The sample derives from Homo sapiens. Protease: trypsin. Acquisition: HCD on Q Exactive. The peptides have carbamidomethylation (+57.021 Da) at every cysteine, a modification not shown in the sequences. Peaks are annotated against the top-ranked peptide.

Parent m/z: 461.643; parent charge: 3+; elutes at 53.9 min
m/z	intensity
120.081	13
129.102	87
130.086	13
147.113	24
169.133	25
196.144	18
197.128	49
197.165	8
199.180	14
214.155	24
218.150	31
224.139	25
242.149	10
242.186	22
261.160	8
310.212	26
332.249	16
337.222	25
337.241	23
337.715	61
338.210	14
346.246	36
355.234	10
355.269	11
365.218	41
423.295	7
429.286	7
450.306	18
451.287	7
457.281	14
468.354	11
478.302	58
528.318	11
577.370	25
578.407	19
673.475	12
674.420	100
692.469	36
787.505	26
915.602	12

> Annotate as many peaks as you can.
{"120.081": "imm(F)", "129.102": "y1-H2O", "130.086": "y1-NH3", "147.113": "y1", "169.133": "PV-CO internal", "197.128": "PV internal", "214.155": "a2", "218.150": "y2", "224.139": "b2-H2O", "242.149": "b2", "242.186": "LK internal", "261.160": "IF internal", "310.212": "LPV internal", "337.222": "b3-H2O", "337.715": "y6 2+", "338.210": "b3-NH3", "346.246": "b6-H2O 2+", "355.234": "b3", "355.269": "ILK internal", "365.218": "y3", "423.295": "LPVI internal", "450.306": "b4-H2O", "451.287": "b4-NH3", "457.281": "PVIF internal", "468.354": "LILK internal", "478.302": "y4", "528.318": "PVIFA internal", "577.370": "y5", "578.407": "b5-H2O", "674.420": "y6", "692.469": "b6-NH3", "787.505": "y7", "915.602": "y8"}

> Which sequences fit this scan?
1) QLILKLPVIFAK, 99%